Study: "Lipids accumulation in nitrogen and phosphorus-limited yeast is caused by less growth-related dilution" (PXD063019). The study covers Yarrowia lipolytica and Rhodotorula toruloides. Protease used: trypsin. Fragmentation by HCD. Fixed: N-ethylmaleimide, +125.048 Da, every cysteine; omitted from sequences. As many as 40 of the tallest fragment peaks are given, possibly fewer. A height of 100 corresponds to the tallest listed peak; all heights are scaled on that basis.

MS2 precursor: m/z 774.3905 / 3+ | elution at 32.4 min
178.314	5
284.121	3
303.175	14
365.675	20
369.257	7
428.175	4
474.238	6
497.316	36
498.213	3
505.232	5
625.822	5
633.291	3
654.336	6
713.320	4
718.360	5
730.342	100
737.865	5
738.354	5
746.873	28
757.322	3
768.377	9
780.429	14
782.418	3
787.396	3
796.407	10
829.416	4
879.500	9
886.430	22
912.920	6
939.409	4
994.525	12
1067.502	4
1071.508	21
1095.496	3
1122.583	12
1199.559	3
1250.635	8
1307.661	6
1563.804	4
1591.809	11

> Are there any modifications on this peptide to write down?
No modifications to list.

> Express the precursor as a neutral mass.
2320.150 Da, i.e. (m/z − 1.00728) × 3.

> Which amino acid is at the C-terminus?
That is arginine (R).

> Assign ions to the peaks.
303.18 (y2 +QR), 505.23 (y4 +SD), 633.29 (y5 +Q), 730.34 (y6 +P), 365.68 (y6++), 829.42 (y7 +V), 886.43 (y8 +G), 1071.51 (y10 +GQ), 1199.56 (y11 +Q), 912.92 (y17++), 369.26 (b3 +RVL), 497.32 (b4 +Q), 780.43 (b7 +PGE), 879.50 (b8 +V), 994.53 (b9 +D), 1122.58 (b10 +Q), 1250.64 (b11 +Q), 625.82 (b11++), 1307.66 (b12 +G), 654.34 (b12++), 718.36 (b13++ +Q), 746.87 (b14++ +G), 1591.81 (b15 +V), 796.41 (b15++), 713.32 (y6-NH3), 737.87 (b14-H2O++), 738.35 (b14-NH3++), 787.40 (b15-H2O++), 1563.80 (a15), 768.38 (precursor-H2O+++), 284.12 (internal PGE), 428.18 (internal PQSD), 498.21 (internal PGEVD)

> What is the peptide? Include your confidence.
* RVLQPGEVDQQGQGVPQSDQR	99%

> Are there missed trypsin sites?
1 (after R1).